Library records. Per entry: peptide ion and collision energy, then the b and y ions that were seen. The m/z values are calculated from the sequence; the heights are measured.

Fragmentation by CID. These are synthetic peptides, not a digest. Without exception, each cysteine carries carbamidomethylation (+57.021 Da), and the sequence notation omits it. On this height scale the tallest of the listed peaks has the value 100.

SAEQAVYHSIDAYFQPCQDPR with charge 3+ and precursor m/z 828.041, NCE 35
258.132 4 y4++
272.172 16 y2
288.119 2 b3
338.148 1 y5++
386.674 6 y6++
387.199 7 y3
450.703 7 y7++
487.215 3 b5
487.222 3 b9++
515.257 4 y4
524.237 9 y8++
543.764 3 b10++
586.283 5 b6
601.278 8 b11++
605.769 3 y9++
636.796 8 b12++
641.288 4 y10++
675.288 5 y5
718.328 33 b13++
755.343 12 y12++
772.341 100 y6
791.862 57 b14++
855.892 30 b15++
867.389 2 y14++
886.405 4 b8
900.399 26 y7
904.418 4 b16++
948.920 3 y15++
973.437 2 b9
984.433 7 b17++
998.455 3 y16++
1047.468 22 y8
1048.463 16 b18++
1086.521 5 b10
1105.976 22 b19++
1154.502 5 b20++
1162.524 6 y19++
1201.548 8 b11
1210.531 9 y9
1272.585 12 b12
1281.568 3 y10
1396.595 2 y11
1435.649 13 b13
1509.679 1 y12
1582.717 4 b14
1710.776 18 b15

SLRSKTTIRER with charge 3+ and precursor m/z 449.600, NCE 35
175.119 44 y1
179.116 1 b3++
201.123 7 b2
287.177 2 y4++
304.162 5 y2
337.203 1 b6++
357.224 2 b3
388.225 2 y6++
444.257 37 b4
444.269 37 b8++
452.272 1 y7++
460.263 1 y3
522.320 16 b9++
572.352 1 b5
573.347 36 y4
586.841 100 b10++
630.381 1 y10++
774.447 1 b7
775.442 1 y6
903.537 3 y7
1043.632 1 b9

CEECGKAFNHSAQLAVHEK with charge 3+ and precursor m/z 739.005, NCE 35
276.155 12 y2
290.081 23 b2
292.164 2 y5++
382.639 4 b6++
413.214 40 y3
418.157 3 b7++
419.123 24 b3
448.253 3 y8++
491.769 8 y9++
512.283 22 y4
560.299 26 y10++
579.154 11 b4
583.320 32 y5
617.242 45 b10++
617.320 45 y11++
660.758 37 b11++
690.855 42 y12++
696.277 91 b12++
696.404 91 y6
726.373 16 y13++
760.306 19 b13++
764.270 6 b6
790.421 6 y14++
816.848 13 b14++
818.931 48 y15++
824.462 26 y7
835.307 15 b7
852.367 35 b15++
895.500 71 y8
898.947 65 y16++
901.901 58 b16++
963.468 100 y17++
970.431 44 b17++
982.376 76 b8
982.532 76 y9
1034.952 33 b18++
1096.419 9 b9
1119.591 8 y10
1233.478 7 b10
1233.633 7 y11
1320.510 1 b11
1380.702 2 y12
1391.547 1 b12
1451.739 1 y13
1632.689 1 b14
1802.795 1 b16

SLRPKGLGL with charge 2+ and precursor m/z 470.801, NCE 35
132.102 1 y1
189.123 28 y2
201.123 12 b2
244.166 1 y5++
291.690 4 b5++
292.692 1 y6++
302.207 5 y3
320.200 2 b6++
357.224 100 b3
359.229 6 y4
370.742 16 y7++
376.742 53 b7++
405.253 39 b8++
427.285 10 y8++
454.277 10 b4
487.324 2 y5
582.372 70 b5
584.377 61 y6
639.394 27 b6
740.478 22 y7
752.478 45 b7
809.499 8 b8
853.562 1 y8

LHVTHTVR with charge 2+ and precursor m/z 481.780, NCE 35
175.119 7 y1
226.137 1 b4++
251.150 52 b2
274.187 8 y2
307.174 1 y5++
345.190 1 b6++
350.219 26 b3
356.709 2 y6++
375.235 5 y3
394.724 1 b7++
425.238 42 y7++
451.266 7 b4
512.294 9 y4
588.325 5 b5
613.342 48 y5
689.373 7 b6
712.410 100 y6
788.441 4 b7
849.469 3 y7

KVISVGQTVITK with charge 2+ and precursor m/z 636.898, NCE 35
228.171 10 b2
248.160 20 y2
341.255 17 b3
345.213 3 y6++
361.245 24 y3
407.245 2 b8++
423.258 1 y8++
428.287 8 b4
456.779 2 b9++
460.313 8 y4
513.321 2 b10++
523.316 4 y10++
527.355 44 b5
561.361 14 y5
563.845 6 b11++
584.377 6 b6
689.419 8 y6
712.435 8 b7
746.441 100 y7
813.483 6 b8
845.509 30 y8
912.551 27 b9
932.541 80 y9
1025.635 47 b10
1045.625 89 y10
1126.683 19 b11
1144.694 42 y11

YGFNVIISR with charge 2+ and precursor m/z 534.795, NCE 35
175.119 4 y1
221.092 12 b2
262.151 32 y2
294.197 1 y5++
351.219 1 y6++
368.160 9 b3
375.235 56 y3
453.264 2 y8++
482.203 14 b4
488.319 100 y4
581.272 28 b5
587.388 17 y5
694.356 10 b6
701.430 22 y6
807.440 5 b7
848.499 7 y7
894.472 1 b8
905.520 3 y8

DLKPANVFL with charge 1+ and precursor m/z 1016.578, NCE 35
357.213 1 b3
378.239 1 y3
454.266 1 b4
492.282 2 y4
525.303 5 b5
563.319 1 y5
639.346 6 b6
660.372 100 y6
738.414 61 b7
788.466 28 y7
885.483 36 b8
901.551 85 y8

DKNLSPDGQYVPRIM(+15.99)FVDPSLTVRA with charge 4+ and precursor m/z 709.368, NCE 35
236.132 1 b4++
244.129 2 b2
246.156 1 y2
280.182 2 y5++
328.174 2 b6++
345.224 5 y3
358.172 2 b3
372.224 46 y7++
385.688 1 b7++
414.198 1 b8++
429.738 13 y8++
446.272 25 y4
471.256 10 b4
478.228 8 b9++
479.272 3 y9++
507.613 1 y13+++
528.611 3 b14+++
552.806 3 y10++
558.288 19 b5
559.356 27 y5
559.759 27 b10++
577.623 6 b15+++
609.293 54 b11++
627.341 24 y16+++
646.388 17 y6
655.341 8 b6
659.668 24 b17+++
682.866 10 y12++
689.035 29 y18+++
698.010 25 b18+++
727.377 3 y19+++
730.361 9 b19+++
743.441 47 y7
760.916 12 y13++
770.368 5 b7
788.739 22 y21+++
792.412 10 b14++
797.067 4 b21+++
809.443 100 y14++
826.433 2 y22+++
827.389 5 b8
830.749 7 b22+++
858.468 61 y8
863.772 1 b23+++
864.448 7 y23+++
865.930 10 b15++
915.806 4 b24+++
939.464 35 b16++
940.509 44 y16++
955.448 11 b9
957.536 4 y9
988.999 34 b17++
1004.538 4 y17++
1046.512 79 b18++
1090.562 2 y19++
1104.605 2 y10
1118.511 5 b10
1138.554 7 b20++
1182.604 1 y21++
1195.096 3 b21++
1217.580 3 b11
1239.146 1 y22++
1251.640 1 y11

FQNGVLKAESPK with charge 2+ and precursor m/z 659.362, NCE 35
244.166 21 y2
276.134 39 b2
330.190 7 y6++
331.198 33 y3
386.732 2 y7++
390.177 15 b3
394.227 8 b7++
436.266 4 y8++
447.199 5 b4
460.240 61 y4
494.267 5 b9++
521.798 51 y10++
531.277 63 y5
537.783 10 b10++
546.267 27 b5
585.828 37 y11++
586.309 29 b11++
772.456 81 y7
787.446 8 b7
858.483 13 b8
871.525 12 y8
928.546 47 y9
987.526 35 b9
1042.589 100 y10
1074.558 27 b10
1170.648 9 y11
1171.611 9 b11

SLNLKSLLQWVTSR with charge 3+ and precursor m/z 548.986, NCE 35
175.119 5 y1
182.103 1 y3++
201.123 8 b2
262.151 6 y2
315.166 4 b3
322.192 1 b6++
324.677 11 y5++
363.199 42 y3
378.734 1 b7++
388.706 29 y6++
428.250 10 b4
435.276 14 b8++
445.248 9 y7++
462.267 64 y4
499.306 52 b9++
501.790 4 y8++
545.306 1 y9++
556.345 8 b5
592.345 40 b10++
609.354 11 y10++
641.880 48 b11++
648.346 51 y5
665.896 7 y11++
692.403 26 b12++
722.917 100 y12++
735.919 2 b13++
756.461 8 b7
776.405 9 y6
779.459 2 y13++
869.545 14 b8
889.489 1 y7
997.604 12 b9
1183.683 1 b10